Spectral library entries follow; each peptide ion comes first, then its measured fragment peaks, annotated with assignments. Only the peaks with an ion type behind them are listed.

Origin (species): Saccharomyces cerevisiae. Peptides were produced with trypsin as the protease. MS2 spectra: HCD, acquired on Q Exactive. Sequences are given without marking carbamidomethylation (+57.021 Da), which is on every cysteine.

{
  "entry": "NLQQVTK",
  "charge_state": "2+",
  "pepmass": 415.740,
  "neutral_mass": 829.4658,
  "mz": [72.0814,74.0601,84.0445,84.0810,86.0963,87.0553,101.0712,101.1068,129.1016,130.0855,147.1124,200.1386,210.1229,211.1053,228.1348,248.1612,338.1797,339.1671,347.2300,457.2794,458.2655,475.2888,585.3318,603.3418],
  "RelativeIntensity": [21,3,8,36,100,10,10,3,44,18,30,53,4,6,8,11,3,2,5,2,5,5,5,8],
  "annotation": ["imm V","imm T","imm Q-NH3","imm K-NH3","imm L/I","a1+","imm Q","imm K","y1-H2O+","y1-NH3+","y1+","a2+","b2-H2O+","b2-NH3+","b2+","y2+","b3-H2O+","b3-NH3+","y3+","y4-H2O+","y4-NH3+","y4+","y5-H2O+","y5+"]
}
Confidence: 99%

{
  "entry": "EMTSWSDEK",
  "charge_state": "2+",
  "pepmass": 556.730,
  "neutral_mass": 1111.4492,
  "mz": [84.0451,84.0811,102.0550,129.1019,130.0861,147.1124,159.0907,233.0945,258.1451,261.0902,276.1552,344.1284,391.1794,478.2143,664.2903,751.3242,852.3717],
  "RelativeIntensity": [26,70,13,100,35,64,9,23,23,10,26,7,8,40,26,10,26],
  "annotation": ["imm E-H2O","imm K-NH3","a1+","y1-H2O+","y1-NH3+","y1+","imm W","a2+","y2-H2O+","b2+","y2+","b3-H2O+","y3+","y4+","y5+","y6+","y7+"]
}
Confidence: 99%

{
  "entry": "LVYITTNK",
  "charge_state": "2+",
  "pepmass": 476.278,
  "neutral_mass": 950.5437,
  "mz": [72.0812,84.0810,86.0966,87.0553,129.1019,130.0859,136.0753,147.1122,185.1642,213.1588,215.1379,244.1284,249.1586,261.1542,277.1538,362.2030,376.2210,463.2497,576.3383,722.3749,739.3963,838.4548],
  "RelativeIntensity": [23,11,100,2,18,6,31,9,54,15,2,2,14,7,6,5,2,11,4,2,13,2],
  "annotation": ["imm V","imm K-NH3","imm L/I","imm N","y1-H2O+","y1-NH3+","imm Y","y1+","a2+","b2+","IT internal","y2-NH3+","YI-CO internal","y2+","YI internal","y3+","b3+","y4+","y5+","y6-NH3+","y6+","y7+"]
}
Confidence: 99%

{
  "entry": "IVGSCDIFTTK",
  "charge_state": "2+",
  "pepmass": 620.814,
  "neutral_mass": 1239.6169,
  "mz": [86.0967,120.0806,129.1021,130.0860,147.1125,185.0913,185.1644,201.1231,203.1027,213.1590,229.1168,248.1583,349.2073,420.1161,442.7146,496.2728,555.2697,609.3578,884.4147,971.4570,1028.4630,1127.5245],
  "RelativeIntensity": [100,17,21,8,17,2,67,10,2,29,3,4,7,2,2,10,3,7,2,2,26,3],
  "annotation": ["imm L/I","imm F","y1-H2O+","y1-NH3+","y1+","TT-H2O internal","a2+","DI-CO internal","TT internal","b2+","DI internal","y2+","y3+","GSCD internal","y7++","y4+","y10-H2O++","y5+","y7+","y8+","y9+","y10+"]
}
Confidence: 99%

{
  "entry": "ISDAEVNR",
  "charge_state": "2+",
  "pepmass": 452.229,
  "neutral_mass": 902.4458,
  "mz": [72.0811,84.0445,86.0966,102.0551,173.1279,175.1186,183.1124,201.1221,517.2711,588.3047,703.3300,790.3599],
  "RelativeIntensity": [22,4,100,4,7,4,2,4,2,4,4,5],
  "annotation": ["imm V","imm E-H2O","imm L/I","imm E","a2+","y1+","b2-H2O+","b2+","y4+","y5+","y6+","y7+"]
}
Confidence: 99%

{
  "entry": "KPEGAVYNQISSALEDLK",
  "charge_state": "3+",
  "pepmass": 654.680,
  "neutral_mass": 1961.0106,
  "mz": [136.0760,147.1125,169.0961,226.1542,228.1318,260.1966,284.1244,430.2158,488.2771,582.3210,745.3801,775.4264,862.4589,987.4938],
  "RelativeIntensity": [50,9,8,6,13,11,7,11,12,52,38,17,100,43],
  "annotation": ["imm Y","y1+","b3-H2O++","b2+","GAV internal","y2+","PEG internal","b8++","y9++","b6+","b7+","y7+","y8+","b9+"]
}
Confidence: 90%